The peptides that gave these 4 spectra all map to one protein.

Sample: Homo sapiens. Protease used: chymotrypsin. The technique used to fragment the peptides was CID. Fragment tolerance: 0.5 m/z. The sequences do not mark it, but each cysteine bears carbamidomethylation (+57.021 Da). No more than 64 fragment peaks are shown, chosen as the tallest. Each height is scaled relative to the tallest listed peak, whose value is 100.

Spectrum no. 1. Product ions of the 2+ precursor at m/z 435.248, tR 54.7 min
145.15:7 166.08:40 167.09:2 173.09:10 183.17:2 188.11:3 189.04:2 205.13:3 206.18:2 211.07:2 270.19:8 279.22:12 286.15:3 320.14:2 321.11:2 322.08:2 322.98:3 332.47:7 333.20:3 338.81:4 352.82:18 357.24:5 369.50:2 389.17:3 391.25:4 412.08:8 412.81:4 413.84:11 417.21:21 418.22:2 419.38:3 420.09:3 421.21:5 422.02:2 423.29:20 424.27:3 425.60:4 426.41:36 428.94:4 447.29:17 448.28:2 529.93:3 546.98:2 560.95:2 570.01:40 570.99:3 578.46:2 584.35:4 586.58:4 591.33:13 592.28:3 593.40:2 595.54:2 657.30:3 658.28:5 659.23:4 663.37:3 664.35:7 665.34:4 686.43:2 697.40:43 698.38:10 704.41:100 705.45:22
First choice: TALHPALF
Conf.: high, 99%
Interpreted peaks:
a2 145.15
y1 166.08
b2 173.09
y2 279.22
b3 286.15
b7++ 352.82
b4 423.29
b4 iso1 424.27
prec-H2O++ 426.41
y4 447.29
y4 iso1 448.28
y5 584.35
b6 591.33
b6 iso1 592.28
b7-H2O 686.43
y6 697.40
y6 iso1 698.38
b7 704.41
b7 iso1 705.45

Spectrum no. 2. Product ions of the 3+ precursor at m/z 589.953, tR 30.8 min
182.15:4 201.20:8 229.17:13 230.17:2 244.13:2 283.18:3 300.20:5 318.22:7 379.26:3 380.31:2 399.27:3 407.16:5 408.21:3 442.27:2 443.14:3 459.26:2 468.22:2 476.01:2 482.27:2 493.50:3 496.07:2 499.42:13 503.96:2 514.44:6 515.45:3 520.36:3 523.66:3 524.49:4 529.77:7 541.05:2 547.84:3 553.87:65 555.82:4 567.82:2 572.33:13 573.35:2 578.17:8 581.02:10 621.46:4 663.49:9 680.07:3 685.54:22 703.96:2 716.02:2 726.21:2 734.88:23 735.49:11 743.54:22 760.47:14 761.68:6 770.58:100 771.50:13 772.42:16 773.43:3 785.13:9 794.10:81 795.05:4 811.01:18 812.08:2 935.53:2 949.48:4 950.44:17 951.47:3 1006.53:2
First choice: DLAVQERAARSQCTY
Conf.: high, 99%
Interpreted peaks:
y1 182.15
a2 201.20
b2 229.17
y2 283.18
b3 300.20
b4 399.27
b10++ 555.82
y10++ 621.46
b12++ 663.49
y11++ 685.54
b13++ 743.54
y13++ 770.58
b14-H2O++ 785.13
b14++ 794.10

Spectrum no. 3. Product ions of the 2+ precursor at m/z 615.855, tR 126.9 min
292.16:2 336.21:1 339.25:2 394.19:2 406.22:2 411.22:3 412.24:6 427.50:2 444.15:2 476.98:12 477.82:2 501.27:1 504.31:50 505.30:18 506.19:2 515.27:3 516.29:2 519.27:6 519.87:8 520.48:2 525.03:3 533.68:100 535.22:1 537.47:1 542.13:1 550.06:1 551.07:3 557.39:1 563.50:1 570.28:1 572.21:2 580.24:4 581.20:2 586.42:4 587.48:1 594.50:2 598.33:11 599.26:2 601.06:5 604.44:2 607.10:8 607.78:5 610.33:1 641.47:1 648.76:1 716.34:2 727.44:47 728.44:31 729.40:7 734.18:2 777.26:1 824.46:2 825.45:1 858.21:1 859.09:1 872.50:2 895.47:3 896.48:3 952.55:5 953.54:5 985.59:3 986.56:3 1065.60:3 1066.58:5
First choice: NMLRVLPAGLF
Conf.: high, 99%
Interpreted peaks:
b9++ 476.98
y5 504.31
y5 iso1 505.30
b4 515.27
b10++ 533.68
a5 586.42
b6 727.44
y8 872.50
b8 895.47
b9 952.55
y9 985.59
b10 1065.60

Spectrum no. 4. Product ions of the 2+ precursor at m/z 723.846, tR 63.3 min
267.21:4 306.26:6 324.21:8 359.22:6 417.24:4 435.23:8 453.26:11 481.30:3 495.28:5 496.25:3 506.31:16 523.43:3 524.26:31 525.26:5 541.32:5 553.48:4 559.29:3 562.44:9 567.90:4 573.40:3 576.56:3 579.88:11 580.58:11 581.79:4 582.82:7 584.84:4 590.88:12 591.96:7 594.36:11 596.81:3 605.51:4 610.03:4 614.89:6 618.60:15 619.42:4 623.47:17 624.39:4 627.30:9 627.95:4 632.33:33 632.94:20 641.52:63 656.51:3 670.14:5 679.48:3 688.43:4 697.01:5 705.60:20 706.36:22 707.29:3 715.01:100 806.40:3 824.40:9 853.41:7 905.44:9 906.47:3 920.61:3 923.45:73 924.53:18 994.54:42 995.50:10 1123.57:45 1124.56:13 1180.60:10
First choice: THNQLETVAEGTF
Conf.: high, 99%
Interpreted peaks:
y2 267.21
y3-H2O 306.26
y3 324.21
y4-H2O 435.23
y4 453.26
b4 481.30
y5-H2O 506.31
y5 524.26
y5 iso1 525.26
b10++ 562.44
b11++ 590.88
b5 594.36
y6 623.47
y6 iso1 624.39
b12++ 641.52
b6-NH3 or y7-H2O 706.36
prec-H2O++ 715.01
b7-H2O 806.40
b7 824.40
y8 853.41
b8-H2O 905.44
b8 923.45
b8 iso1 924.53
b9 994.54
b9 iso1 995.50
b10 1123.57
b10 iso1 1124.56
b11 1180.60

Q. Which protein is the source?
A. Carboxypeptidase N subunit 2 (CPN2, P22792).

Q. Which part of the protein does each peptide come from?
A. NMLRVLPAGLF (275-285), THNQLETVAEGTF (297-309), TALHPALF (350-357), DLAVQERAARSQCTY (469-483).

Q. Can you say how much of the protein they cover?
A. The peptides include 47 of the 545 residues of the protein (9%).